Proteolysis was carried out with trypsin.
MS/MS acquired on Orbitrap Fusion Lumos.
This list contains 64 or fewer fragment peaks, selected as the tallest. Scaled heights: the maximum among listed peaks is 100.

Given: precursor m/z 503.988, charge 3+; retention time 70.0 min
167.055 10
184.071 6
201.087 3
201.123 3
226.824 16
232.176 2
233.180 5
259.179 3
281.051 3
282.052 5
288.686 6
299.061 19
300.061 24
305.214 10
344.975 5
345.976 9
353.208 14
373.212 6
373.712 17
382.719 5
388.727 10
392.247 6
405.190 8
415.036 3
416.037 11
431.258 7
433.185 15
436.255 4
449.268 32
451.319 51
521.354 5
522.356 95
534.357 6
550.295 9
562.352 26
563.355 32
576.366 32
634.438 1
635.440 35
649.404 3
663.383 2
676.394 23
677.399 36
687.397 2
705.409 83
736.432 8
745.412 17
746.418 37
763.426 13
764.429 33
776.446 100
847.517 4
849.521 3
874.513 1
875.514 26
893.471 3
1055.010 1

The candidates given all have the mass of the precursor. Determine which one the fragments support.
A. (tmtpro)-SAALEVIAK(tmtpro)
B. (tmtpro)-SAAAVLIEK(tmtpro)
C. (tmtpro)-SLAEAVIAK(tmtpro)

Answer C: (tmtpro)-SLAEAVIAK(tmtpro).

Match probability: 99%
Fragment assignments: 451.319 is y(1), 522.356 is y(2), 635.440 is y(3), 392.247 is b(1), 576.366 is b(3), 705.409 is b(4), 776.446 is b(5), 875.514 is b(6), 687.397 is b(4)-H2O, 847.517 is a(6), 201.087 is int AE, 305.214 is cleaved tag